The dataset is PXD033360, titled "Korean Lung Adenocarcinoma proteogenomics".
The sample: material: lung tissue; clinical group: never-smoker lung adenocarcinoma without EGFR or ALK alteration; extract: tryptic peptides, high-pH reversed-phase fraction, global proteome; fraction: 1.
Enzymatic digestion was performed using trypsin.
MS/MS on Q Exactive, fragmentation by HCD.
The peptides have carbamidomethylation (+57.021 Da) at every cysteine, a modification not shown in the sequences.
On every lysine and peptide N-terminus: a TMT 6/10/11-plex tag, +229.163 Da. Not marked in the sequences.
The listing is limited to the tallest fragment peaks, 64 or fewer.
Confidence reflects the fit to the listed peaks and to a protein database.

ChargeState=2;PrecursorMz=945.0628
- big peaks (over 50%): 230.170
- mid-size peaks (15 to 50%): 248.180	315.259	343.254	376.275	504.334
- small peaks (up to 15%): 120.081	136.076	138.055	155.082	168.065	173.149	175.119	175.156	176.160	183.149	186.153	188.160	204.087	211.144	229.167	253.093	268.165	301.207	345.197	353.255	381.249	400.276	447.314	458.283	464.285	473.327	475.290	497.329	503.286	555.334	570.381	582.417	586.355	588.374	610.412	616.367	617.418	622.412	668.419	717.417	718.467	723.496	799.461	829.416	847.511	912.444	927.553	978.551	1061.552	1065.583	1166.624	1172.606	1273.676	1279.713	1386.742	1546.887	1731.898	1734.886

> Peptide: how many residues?
Its length is 14 residues.

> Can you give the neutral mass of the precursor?
1888.111 Da, from (m/z − 1.00728) × 2.

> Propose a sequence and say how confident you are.
LPGLITSMETIGAK
P(correct): 0.99
Next best: none found

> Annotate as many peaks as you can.
376.275 = y1; 447.314 = y2; 504.334 = y3; 617.418 = y4; 718.467 = y5; 847.511 = y6; 978.551 = y7; 1065.583 = y8; 1166.624 = y9; 1279.713 = y10; 343.254 = b1; 497.329 = b3; 610.412 = b4; 723.496 = b5; 315.259 = a1; 582.417 = a4; 268.165 = PGL internal; 381.249 = PGLI internal; 230.170 = cleaved tag
Probable second peptide in the scan: LCITPLVCVLNSDR/2 at m/z 945.01, with 175.119 = y1; 503.286 = b2; 616.367 = b3; 717.417 = b4; 927.553 = b6; 1172.606 = y10; 1386.742 = y12